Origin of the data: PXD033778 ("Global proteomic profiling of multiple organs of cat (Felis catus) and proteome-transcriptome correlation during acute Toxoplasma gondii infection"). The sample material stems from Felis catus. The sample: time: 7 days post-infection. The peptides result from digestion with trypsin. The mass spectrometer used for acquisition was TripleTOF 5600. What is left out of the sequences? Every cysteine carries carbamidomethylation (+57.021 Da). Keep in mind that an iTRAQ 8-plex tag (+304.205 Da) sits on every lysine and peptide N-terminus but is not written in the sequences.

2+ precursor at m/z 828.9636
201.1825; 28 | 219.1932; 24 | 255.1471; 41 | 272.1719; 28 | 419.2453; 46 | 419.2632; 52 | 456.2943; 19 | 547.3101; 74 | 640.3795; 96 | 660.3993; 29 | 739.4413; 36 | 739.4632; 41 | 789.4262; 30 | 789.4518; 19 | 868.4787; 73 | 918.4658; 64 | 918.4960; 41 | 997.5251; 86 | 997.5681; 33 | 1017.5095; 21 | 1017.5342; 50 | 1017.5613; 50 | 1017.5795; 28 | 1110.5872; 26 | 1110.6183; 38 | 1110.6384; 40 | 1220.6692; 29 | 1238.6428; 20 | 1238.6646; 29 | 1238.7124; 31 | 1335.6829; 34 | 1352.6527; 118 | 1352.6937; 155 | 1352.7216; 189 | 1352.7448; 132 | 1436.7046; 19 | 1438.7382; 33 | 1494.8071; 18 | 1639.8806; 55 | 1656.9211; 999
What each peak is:
y2	272.1719
y4	456.2943
y6	640.3795
y7	739.4413
y8	868.4787
y9	997.5251
y10	1110.6183
y11	1238.6646
b1	419.2632
b2	547.3101
b3	660.3993
b4	789.4518
b5	918.4960
b6	1017.5613
y2-NH3	255.1471
y11-H2O	1220.6692
parent	1656.9211
Putative peptide: NQLEEVPSALPR, confident, 99%
Modifications: only the fixed ones; Formula: C65[13C]7H121N20[15N]O23; Calculated monoisotopic mass: 1655.9149 Da; Mass error: -1.4 ppm; Share of listed intensity explained: 58%; Bond coverage: 8 of 11; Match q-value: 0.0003; Protein match: LRRNT domain-containing protein (PRELP, A0ABI7XYS0); Species: Felis catus; Precursor neutral mass: 1655.913 Da